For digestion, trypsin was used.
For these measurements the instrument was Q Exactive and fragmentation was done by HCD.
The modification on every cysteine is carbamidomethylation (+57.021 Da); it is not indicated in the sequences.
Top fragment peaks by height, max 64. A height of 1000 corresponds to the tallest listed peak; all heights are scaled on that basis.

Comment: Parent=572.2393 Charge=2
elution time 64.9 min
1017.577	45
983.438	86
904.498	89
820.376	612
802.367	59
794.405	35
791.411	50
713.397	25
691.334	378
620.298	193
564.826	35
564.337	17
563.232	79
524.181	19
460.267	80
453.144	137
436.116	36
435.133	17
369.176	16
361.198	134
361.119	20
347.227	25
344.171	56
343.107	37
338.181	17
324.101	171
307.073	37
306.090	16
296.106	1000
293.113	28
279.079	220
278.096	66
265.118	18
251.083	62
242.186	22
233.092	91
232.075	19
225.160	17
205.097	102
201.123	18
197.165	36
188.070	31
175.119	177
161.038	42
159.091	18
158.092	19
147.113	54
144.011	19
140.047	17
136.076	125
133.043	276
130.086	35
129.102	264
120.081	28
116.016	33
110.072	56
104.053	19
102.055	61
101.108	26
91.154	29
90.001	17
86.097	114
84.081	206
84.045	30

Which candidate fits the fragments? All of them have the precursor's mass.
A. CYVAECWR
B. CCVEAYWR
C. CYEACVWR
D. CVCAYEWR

C fits best.

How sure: 0.99
Fragment annotation:
175.119 y1
361.198 y2
460.267 y3
620.298 y4
691.334 y5
820.376 y6
983.438 y7
324.101 b2
453.144 b3
524.181 b4
158.092 y1-NH3
344.171 y2-NH3
802.367 y6-H2O
306.090 b2-H2O
435.133 b3-H2O
133.043 a1
296.106 a2
563.232 p-H2O^2+
232.075 int. AC
265.118 int. YE-CO
293.113 int. YE
343.107 int. EAC-H2O
361.119 int. EAC
84.045 E-H2O immonium
102.055 E immonium
136.076 Y immonium
159.091 W immonium